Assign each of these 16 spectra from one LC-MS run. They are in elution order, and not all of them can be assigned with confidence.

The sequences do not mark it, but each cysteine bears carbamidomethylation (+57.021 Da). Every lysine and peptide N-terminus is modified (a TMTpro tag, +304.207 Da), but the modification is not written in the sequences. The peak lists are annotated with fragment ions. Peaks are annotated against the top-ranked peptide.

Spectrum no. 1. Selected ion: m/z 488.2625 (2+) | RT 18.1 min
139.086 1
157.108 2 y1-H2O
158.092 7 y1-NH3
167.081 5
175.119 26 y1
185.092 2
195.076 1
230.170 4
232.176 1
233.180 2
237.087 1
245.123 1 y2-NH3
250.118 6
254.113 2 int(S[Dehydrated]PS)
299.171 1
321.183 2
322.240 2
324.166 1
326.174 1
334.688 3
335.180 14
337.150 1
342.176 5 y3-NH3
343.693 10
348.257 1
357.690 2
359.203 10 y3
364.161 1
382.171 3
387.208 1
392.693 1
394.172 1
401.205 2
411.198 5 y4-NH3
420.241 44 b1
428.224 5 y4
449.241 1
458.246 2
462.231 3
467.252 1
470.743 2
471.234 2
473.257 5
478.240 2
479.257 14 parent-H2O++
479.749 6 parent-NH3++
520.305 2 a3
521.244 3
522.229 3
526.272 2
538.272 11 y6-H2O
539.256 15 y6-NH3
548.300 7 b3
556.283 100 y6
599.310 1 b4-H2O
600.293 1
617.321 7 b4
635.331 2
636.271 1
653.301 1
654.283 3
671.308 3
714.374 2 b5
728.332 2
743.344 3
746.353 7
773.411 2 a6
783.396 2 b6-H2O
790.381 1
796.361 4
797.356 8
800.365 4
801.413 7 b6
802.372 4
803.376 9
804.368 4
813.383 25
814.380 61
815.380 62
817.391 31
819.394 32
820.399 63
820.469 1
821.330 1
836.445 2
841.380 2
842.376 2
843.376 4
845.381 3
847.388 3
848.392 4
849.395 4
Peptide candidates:
1. DGAS[Dehydrated]PSR	90%
Modified residues: dehydration on S4 | Monoisotopic mass: 974.5106 Da | Bond coverage: 5 of 6 | Neutral mass: 974.510 Da

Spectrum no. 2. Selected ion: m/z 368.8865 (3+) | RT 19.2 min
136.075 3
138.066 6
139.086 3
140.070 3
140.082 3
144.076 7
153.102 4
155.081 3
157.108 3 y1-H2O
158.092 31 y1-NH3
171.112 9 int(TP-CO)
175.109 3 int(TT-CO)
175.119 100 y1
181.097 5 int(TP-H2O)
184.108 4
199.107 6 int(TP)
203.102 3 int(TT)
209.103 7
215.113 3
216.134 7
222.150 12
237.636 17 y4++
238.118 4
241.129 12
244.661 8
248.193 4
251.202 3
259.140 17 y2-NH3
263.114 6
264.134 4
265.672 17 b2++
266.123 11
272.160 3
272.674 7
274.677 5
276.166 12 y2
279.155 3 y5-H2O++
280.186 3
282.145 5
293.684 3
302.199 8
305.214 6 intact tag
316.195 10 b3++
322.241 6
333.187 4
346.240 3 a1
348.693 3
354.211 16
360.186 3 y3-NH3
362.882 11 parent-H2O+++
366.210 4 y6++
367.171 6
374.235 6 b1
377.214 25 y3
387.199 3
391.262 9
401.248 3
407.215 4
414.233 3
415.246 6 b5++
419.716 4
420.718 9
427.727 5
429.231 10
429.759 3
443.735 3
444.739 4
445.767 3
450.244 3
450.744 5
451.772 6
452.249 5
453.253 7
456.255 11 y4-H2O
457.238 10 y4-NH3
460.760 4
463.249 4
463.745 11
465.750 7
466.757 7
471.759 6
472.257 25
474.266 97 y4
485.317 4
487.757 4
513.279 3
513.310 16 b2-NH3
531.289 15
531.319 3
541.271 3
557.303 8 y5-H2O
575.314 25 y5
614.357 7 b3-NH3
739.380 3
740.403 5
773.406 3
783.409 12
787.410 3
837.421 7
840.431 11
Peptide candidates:
1. S[Dehydrated]RTPTTR	90%
Modified residues: dehydration on S1 | Monoisotopic mass: 1103.6372 Da | Bond coverage: 6 of 6 | Neutral mass: 1103.638 Da

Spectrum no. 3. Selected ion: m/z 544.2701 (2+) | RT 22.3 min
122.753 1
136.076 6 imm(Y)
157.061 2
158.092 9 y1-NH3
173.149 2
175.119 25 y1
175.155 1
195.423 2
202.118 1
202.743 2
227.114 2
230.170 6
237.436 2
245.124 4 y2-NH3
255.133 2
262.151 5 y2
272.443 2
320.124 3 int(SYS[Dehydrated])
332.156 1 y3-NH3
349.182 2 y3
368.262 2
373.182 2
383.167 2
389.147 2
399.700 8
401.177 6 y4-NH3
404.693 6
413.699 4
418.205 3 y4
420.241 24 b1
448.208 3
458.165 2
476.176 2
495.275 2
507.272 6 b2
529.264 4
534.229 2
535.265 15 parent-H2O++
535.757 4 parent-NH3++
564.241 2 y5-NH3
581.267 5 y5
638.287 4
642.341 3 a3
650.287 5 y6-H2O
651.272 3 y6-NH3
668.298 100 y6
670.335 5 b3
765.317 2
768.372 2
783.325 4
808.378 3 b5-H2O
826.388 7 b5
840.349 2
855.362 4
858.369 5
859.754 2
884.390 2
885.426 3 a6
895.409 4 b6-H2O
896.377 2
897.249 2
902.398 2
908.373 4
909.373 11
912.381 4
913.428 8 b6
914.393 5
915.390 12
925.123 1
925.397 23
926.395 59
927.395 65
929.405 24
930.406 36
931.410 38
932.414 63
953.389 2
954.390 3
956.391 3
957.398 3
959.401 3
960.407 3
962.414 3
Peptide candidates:
1. DSYS[Dehydrated]SSR	90%
Modified residues: dehydration on S4 | Monoisotopic mass: 1086.5266 Da | Bond coverage: 6 of 6 | Neutral mass: 1086.526 Da

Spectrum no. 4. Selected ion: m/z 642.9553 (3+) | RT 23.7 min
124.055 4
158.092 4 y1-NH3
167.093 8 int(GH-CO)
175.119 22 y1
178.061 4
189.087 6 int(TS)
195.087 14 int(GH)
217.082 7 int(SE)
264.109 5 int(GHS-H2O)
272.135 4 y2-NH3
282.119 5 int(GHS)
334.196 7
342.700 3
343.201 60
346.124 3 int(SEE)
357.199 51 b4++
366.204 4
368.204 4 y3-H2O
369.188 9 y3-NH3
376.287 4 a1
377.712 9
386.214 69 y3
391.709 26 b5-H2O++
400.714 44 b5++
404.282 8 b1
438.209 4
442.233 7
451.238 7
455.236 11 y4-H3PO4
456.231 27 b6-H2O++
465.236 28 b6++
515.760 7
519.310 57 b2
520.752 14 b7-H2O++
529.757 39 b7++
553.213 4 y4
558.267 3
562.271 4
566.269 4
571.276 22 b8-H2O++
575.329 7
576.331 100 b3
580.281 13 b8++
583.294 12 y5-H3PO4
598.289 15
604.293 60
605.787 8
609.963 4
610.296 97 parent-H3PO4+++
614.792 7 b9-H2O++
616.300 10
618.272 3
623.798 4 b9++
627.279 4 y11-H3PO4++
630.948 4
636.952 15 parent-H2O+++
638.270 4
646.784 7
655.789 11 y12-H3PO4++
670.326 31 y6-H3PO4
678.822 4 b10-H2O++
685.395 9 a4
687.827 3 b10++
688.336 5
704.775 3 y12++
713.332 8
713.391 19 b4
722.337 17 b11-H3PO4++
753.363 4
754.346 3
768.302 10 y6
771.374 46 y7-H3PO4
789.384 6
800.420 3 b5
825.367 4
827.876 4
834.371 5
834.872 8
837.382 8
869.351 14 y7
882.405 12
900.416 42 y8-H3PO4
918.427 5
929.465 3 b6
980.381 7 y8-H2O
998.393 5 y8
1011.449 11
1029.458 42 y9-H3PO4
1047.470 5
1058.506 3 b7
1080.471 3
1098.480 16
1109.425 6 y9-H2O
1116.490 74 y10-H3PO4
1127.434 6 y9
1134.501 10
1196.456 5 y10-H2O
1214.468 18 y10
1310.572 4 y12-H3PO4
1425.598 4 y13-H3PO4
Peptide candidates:
1. VN[Deamidated]GHSEETSQS[Phospho]PNR	90%
Modified residues: deamidation on N2 and phosphorylation on S11 | Monoisotopic mass: 1925.8441 Da | Bond coverage: 12 of 13 | Neutral mass: 1925.844 Da

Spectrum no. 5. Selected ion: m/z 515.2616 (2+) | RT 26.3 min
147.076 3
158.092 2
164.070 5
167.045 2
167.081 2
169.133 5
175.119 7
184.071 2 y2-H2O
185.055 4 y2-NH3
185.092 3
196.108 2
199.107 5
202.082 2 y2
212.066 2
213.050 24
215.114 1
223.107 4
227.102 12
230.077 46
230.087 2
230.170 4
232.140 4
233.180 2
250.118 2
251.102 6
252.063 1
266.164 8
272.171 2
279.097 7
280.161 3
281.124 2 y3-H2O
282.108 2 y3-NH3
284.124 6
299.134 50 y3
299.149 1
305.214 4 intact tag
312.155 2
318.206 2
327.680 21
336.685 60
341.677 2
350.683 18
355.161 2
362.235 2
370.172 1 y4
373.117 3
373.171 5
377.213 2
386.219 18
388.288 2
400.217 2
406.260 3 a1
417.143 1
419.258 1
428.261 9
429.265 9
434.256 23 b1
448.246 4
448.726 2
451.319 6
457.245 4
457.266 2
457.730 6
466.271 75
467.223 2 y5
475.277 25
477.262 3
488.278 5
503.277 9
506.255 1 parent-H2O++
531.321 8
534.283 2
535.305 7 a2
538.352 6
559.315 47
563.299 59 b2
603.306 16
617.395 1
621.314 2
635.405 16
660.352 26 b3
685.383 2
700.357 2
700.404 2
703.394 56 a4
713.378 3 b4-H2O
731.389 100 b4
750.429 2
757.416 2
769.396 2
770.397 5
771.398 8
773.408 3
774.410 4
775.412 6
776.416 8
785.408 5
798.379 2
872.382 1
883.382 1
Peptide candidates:
1. EEPAPS[Dehydrated]N	85%
Modified residues: dehydration on S6 | Monoisotopic mass: 1028.5099 Da | Bond coverage: 5 of 6 | Neutral mass: 1028.509 Da

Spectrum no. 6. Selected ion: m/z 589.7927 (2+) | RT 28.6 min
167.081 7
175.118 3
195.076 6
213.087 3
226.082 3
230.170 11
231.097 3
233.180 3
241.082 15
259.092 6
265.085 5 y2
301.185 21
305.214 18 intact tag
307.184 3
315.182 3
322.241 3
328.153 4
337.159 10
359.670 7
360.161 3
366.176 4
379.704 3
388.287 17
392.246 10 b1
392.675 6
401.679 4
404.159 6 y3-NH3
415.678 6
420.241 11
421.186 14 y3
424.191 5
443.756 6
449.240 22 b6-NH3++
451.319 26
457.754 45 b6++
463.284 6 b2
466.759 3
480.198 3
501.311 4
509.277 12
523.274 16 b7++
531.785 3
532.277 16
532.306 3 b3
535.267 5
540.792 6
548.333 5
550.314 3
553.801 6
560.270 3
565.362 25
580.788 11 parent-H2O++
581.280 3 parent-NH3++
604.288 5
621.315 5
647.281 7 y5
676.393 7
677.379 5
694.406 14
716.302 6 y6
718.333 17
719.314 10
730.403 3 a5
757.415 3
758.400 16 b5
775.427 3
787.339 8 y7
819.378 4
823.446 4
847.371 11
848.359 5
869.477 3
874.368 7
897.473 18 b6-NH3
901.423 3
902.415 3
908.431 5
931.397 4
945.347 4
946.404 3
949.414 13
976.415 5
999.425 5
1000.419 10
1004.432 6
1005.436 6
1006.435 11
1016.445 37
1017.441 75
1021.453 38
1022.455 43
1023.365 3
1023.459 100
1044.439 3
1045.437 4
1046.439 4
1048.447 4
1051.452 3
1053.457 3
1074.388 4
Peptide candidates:
1. SAS[Dehydrated]PERMD	90%
Modified residues: dehydration on S3 | Monoisotopic mass: 1177.5722 Da | Bond coverage: 6 of 7 | Neutral mass: 1177.571 Da

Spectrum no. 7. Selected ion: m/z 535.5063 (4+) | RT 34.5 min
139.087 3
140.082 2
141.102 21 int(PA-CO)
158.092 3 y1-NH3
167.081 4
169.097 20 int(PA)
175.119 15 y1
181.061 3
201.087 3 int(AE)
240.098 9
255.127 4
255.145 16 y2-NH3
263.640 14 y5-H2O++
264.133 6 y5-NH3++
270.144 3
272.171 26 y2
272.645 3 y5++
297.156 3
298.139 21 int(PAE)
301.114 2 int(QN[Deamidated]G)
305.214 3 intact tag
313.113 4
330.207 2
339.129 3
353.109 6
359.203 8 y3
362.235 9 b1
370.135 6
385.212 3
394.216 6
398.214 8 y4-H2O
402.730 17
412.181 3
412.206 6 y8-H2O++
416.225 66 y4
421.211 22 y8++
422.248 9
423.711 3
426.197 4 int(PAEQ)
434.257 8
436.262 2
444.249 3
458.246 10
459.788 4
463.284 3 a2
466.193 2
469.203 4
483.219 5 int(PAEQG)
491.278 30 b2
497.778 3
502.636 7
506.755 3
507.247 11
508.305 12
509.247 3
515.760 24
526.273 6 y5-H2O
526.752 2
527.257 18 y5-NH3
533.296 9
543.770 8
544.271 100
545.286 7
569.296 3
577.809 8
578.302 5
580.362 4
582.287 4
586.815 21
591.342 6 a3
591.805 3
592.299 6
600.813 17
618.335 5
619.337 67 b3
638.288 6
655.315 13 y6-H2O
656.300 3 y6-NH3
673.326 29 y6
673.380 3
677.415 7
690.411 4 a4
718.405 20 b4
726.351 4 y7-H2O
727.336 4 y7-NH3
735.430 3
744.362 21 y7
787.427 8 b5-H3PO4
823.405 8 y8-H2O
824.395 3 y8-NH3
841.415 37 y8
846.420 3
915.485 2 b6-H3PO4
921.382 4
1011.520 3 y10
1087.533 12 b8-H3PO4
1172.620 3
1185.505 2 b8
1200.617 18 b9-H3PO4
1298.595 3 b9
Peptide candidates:
1. GEQVS[Phospho]QN[Deamidated]GLPAEQGSPR	90%
Modified residues: phosphorylation on S5 and deamidation on N7 | Monoisotopic mass: 2137.9966 Da | Bond coverage: 14 of 16 | Neutral mass: 2137.996 Da

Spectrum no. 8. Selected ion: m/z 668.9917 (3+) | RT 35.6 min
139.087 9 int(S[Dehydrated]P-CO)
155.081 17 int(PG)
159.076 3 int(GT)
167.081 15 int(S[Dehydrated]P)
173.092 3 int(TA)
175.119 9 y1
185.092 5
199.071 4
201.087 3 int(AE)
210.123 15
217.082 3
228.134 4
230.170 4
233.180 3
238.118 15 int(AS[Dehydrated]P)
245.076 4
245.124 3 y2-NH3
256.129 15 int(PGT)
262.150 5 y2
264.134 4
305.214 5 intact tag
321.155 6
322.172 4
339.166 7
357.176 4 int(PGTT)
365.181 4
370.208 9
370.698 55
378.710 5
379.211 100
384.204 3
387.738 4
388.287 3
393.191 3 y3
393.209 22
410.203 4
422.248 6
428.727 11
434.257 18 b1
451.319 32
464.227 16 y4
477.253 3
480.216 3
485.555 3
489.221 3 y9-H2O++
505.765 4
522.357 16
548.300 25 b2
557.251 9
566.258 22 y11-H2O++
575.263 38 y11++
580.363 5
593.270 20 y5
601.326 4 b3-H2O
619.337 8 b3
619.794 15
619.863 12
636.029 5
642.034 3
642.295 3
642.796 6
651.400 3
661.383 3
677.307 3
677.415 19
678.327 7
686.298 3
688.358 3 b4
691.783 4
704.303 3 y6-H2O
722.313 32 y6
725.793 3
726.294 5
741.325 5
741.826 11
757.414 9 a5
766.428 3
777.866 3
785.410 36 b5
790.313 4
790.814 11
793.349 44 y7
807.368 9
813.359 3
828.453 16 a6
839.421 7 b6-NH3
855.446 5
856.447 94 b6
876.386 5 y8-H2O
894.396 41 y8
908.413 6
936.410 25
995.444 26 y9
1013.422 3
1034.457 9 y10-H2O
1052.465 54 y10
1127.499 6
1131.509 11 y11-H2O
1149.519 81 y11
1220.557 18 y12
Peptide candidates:
1. ENAS[Dehydrated]PAPGTTAEEAMSR	85%
Modified residues: dehydration on S4 | Monoisotopic mass: 2003.9543 Da | Bond coverage: 16 of 16 | Neutral mass: 2003.953 Da

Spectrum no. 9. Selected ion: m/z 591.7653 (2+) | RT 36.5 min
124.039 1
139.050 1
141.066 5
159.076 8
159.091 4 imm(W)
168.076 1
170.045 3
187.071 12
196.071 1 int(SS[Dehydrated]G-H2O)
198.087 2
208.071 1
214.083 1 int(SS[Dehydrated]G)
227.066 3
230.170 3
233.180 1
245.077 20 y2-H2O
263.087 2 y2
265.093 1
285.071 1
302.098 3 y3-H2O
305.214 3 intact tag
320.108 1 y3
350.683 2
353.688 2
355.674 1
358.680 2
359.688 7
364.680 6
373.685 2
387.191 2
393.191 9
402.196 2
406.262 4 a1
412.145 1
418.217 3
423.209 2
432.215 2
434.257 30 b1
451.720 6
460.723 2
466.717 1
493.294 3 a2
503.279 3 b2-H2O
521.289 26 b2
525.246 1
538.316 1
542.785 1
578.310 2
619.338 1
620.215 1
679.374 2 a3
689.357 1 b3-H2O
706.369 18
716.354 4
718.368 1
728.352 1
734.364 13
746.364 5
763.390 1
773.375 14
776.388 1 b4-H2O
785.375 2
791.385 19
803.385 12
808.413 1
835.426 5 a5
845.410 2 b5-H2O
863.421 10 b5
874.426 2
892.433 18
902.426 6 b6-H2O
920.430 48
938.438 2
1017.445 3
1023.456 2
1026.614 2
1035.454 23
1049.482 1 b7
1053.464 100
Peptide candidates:
1. ESWSS[Dehydrated]GED	45%
2. ESWS[Dehydrated]SGED	40%
Neutral mass: 1181.516 Da

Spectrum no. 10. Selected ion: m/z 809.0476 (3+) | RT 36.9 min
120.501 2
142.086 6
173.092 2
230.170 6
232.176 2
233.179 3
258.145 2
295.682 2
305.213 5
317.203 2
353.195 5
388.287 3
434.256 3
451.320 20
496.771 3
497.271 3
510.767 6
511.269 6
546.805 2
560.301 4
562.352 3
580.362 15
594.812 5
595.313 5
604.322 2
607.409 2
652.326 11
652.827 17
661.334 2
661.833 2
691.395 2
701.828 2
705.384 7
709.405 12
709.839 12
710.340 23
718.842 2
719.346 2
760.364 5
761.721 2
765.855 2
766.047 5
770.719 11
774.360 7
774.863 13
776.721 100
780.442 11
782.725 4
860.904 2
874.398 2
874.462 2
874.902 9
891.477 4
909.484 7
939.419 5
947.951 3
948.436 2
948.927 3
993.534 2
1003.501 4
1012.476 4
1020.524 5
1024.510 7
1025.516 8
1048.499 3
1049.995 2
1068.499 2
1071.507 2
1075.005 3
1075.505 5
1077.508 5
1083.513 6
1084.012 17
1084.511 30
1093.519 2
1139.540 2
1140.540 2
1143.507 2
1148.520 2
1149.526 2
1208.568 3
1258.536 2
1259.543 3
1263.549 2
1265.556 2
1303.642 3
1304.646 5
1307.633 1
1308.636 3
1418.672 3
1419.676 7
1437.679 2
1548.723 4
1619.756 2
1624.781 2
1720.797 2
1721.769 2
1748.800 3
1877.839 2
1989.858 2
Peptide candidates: unassigned
Neutral mass: 2424.121 Da

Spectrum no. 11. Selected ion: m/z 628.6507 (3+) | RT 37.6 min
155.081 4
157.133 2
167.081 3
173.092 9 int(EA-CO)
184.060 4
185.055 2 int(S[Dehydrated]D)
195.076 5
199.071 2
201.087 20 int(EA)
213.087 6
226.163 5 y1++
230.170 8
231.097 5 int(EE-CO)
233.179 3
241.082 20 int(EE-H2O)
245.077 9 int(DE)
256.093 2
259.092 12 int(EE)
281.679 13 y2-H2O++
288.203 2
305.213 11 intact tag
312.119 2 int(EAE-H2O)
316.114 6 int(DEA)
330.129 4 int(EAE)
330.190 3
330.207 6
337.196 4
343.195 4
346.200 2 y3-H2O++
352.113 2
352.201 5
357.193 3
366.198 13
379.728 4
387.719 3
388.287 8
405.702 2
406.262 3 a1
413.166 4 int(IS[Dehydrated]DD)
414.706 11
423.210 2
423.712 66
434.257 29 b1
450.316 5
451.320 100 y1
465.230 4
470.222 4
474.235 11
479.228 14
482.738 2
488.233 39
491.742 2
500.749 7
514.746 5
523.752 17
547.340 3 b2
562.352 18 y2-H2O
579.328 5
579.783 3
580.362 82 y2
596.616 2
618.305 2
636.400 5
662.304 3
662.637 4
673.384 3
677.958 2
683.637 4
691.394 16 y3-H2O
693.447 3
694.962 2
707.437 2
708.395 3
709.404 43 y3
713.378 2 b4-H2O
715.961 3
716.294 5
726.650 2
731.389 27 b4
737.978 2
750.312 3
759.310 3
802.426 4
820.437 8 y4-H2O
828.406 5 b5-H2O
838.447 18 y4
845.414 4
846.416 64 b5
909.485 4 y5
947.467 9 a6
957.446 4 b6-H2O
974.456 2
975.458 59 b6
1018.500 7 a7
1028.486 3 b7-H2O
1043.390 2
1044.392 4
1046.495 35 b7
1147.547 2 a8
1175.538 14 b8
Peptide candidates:
1. EIS[Dehydrated]DDEAEEEK	80%
2. EISD[Dehydrated]DEAEEEK	5%
Neutral mass: 1882.930 Da

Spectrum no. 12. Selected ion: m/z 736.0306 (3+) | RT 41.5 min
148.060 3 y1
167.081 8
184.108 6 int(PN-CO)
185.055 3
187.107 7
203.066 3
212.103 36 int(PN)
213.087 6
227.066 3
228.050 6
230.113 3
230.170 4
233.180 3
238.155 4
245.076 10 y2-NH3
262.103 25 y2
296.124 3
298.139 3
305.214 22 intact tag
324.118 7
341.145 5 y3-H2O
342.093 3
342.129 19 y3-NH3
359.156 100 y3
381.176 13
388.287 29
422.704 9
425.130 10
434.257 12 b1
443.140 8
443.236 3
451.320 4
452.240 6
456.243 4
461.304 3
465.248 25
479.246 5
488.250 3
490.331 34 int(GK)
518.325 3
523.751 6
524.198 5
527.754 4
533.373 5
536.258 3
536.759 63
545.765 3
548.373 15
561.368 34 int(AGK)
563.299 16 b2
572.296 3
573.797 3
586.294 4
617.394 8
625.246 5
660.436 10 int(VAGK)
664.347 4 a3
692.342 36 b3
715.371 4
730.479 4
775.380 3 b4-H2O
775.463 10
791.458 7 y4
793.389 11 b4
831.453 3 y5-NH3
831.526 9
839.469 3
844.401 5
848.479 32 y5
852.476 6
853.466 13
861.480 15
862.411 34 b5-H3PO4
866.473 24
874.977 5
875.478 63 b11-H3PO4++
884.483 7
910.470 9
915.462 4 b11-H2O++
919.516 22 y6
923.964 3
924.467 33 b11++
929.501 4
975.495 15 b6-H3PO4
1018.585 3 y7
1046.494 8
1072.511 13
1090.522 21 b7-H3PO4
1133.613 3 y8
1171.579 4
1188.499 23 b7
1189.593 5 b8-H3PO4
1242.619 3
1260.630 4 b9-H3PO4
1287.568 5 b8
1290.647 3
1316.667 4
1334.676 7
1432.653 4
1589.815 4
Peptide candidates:
1. EEETS[Phospho]IDVAGKPNE	98%
Modified residues: phosphorylation on S5 | Monoisotopic mass: 2205.0699 Da | Bond coverage: 12 of 13 | Neutral mass: 2205.070 Da

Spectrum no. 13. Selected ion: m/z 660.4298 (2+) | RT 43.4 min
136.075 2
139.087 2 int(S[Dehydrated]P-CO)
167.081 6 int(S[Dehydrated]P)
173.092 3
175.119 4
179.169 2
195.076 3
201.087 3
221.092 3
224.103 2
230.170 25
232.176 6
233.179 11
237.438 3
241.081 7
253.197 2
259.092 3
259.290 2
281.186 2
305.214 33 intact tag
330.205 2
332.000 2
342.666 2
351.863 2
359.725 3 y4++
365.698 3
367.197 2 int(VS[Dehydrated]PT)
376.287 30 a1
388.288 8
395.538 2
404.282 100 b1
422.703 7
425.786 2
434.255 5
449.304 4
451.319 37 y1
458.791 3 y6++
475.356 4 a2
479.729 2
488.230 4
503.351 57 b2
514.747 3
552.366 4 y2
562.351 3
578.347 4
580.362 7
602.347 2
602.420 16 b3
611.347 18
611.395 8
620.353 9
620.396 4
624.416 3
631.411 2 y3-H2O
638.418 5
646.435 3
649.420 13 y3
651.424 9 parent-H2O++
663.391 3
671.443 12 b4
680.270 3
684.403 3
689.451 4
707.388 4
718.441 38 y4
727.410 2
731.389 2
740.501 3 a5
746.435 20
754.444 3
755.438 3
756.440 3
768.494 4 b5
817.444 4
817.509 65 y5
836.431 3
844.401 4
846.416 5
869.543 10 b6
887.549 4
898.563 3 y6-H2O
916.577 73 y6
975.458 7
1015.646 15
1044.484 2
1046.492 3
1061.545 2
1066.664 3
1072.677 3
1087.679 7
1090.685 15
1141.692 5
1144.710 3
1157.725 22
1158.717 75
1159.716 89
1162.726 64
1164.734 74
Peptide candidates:
1. VVVS[Dehydrated]PTK	90%
Modified residues: dehydration on S4 | Monoisotopic mass: 1318.8470 Da | Bond coverage: 6 of 6 | Neutral mass: 1318.845 Da

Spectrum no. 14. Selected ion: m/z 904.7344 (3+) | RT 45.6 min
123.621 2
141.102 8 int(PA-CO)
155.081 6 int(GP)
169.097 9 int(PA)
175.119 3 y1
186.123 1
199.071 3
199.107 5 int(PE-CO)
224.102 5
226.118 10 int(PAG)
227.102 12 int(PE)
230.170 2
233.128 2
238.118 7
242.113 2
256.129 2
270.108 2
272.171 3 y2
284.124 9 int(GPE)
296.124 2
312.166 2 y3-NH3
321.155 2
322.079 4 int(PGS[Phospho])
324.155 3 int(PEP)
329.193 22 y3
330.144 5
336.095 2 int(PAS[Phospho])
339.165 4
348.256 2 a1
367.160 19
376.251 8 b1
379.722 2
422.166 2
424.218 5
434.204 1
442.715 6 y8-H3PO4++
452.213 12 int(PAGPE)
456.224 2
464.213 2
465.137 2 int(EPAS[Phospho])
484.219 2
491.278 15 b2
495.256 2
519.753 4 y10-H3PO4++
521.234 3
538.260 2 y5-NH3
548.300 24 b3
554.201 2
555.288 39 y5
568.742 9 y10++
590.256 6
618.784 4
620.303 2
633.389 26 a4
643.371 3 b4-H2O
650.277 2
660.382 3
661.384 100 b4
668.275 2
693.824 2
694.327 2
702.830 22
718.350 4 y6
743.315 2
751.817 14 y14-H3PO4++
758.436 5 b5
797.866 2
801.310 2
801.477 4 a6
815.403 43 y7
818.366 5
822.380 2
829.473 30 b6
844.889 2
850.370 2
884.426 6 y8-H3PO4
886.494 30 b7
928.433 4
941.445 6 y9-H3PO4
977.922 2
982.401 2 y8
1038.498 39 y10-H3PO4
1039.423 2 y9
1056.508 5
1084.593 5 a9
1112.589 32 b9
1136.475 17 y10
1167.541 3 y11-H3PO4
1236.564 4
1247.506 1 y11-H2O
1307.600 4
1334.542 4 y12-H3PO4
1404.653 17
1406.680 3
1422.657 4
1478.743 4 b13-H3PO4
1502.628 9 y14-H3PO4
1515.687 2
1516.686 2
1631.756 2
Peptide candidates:
1. AN[Deamidated]GLPAGPEPAS[Phospho]EPGS[Phospho]PYPEGPR	90%
Modified residues: deamidation on N2, phosphorylation on S12 and phosphorylation on S16 | Monoisotopic mass: 2711.1842 Da | Bond coverage: 17 of 22 | Neutral mass: 2711.181 Da

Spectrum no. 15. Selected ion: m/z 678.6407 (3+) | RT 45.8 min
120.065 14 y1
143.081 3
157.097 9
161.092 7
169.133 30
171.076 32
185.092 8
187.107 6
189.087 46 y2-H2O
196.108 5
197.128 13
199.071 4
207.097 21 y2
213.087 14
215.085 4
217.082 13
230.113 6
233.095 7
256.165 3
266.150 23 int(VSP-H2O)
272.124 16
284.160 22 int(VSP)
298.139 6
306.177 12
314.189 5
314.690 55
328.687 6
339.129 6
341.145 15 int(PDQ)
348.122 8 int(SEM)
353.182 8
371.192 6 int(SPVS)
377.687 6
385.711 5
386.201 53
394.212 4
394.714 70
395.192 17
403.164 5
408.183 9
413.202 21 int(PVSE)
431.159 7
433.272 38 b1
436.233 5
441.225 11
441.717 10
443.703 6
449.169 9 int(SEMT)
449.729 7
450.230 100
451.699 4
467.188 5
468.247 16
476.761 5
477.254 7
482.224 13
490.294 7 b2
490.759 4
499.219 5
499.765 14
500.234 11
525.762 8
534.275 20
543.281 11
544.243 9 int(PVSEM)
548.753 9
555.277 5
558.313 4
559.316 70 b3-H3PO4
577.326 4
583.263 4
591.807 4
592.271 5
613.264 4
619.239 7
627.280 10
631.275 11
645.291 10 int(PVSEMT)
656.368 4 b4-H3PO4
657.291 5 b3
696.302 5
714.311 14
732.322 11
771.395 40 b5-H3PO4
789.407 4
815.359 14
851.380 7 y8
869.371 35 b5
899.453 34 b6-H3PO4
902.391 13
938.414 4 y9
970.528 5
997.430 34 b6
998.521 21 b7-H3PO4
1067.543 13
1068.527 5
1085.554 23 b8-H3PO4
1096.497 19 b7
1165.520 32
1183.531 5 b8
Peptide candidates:
1. QGS[Phospho]PDQVSPVSEMTST	99%
Modified residues: phosphorylation on S3 | Monoisotopic mass: 2032.8985 Da | Bond coverage: 9 of 15 | Neutral mass: 2032.900 Da

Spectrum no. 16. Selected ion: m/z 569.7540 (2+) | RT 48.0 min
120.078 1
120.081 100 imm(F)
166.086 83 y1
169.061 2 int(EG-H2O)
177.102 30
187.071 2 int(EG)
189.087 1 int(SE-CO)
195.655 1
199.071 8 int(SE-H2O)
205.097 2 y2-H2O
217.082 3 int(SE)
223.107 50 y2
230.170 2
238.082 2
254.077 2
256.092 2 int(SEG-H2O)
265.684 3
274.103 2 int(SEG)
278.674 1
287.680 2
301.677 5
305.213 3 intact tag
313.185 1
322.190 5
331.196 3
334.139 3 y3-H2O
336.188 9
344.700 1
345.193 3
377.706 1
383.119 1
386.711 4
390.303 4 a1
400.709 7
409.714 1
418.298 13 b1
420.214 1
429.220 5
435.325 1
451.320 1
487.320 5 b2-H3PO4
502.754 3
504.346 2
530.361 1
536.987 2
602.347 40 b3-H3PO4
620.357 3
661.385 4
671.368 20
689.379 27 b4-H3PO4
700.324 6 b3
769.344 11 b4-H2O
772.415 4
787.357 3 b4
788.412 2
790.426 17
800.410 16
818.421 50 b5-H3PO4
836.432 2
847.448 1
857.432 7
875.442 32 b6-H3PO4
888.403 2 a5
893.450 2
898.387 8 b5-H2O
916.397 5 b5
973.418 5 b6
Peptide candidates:
1. IS[Phospho]DSEGF	99%
Modified residues: phosphorylation on S2 | Monoisotopic mass: 1137.4916 Da | Bond coverage: 5 of 6 | Neutral mass: 1137.493 Da

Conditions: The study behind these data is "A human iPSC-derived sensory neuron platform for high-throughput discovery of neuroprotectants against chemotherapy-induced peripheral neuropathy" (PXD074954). organism=Homo sapiens. Sample details: run type: fraction series; extract: Fe-NTA phosphopeptide enrichment; fraction: 17. Enzymatic digestion was performed using trypsin. Setup: Orbitrap Ascend, HCD.